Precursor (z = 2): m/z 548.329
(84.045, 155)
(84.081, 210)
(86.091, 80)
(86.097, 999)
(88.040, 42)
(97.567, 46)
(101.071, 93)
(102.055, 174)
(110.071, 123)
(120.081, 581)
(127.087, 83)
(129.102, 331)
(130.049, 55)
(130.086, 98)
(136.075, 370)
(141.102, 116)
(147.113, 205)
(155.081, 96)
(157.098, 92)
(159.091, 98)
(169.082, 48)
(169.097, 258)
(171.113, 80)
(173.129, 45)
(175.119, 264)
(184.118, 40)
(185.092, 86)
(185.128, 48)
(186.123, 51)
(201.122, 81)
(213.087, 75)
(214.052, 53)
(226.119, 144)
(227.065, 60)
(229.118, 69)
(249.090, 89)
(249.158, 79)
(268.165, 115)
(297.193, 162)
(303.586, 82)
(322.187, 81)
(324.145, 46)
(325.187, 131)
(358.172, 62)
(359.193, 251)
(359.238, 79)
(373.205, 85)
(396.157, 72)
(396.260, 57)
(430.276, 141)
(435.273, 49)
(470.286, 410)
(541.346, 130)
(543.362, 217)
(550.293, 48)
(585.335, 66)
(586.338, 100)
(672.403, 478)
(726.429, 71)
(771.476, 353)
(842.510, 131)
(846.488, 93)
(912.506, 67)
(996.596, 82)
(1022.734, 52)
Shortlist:
* VGPAVELALAR | 0.99
Modifications: none | Elemental formula: C49H86N14O14 | Monoisotopic mass: 1094.6448 Da | Share of listed intensity explained: 48% | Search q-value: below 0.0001 | Protein match: Guanylate cyclase (NPR1, E1BN71) | Residues: 58-68 | Organism: Bos taurus | Order not shown by the fragments: L9-A10
Fragment ions: 86.097 [imm L/I] | 672.403 [y6] | 470.286 [y9^2] | 771.476 [y7] | 129.102 [a2] | 175.119 [y1] | 543.362 [y5] | 102.055 [imm E] | 297.193 [a4] | 84.045 [imm E-H2O] | 226.119 [internal GPA] | 430.276 [y4] | 325.187 [b4] | 842.510 [y8] | 268.165 [internal PAV] | 157.098 [b2] | 996.596 [y10] | 359.238 [y3]

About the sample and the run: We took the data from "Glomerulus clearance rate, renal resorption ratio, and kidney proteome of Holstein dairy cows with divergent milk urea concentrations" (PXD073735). The material is from Bos taurus. Sample conditions: strain: German Holstein; material: kidney cortex and medulla; medium: total mixed ration, 15% crude protein. Cleaved with trypsin. The mass spectrometer used for acquisition was Q Exactive HF.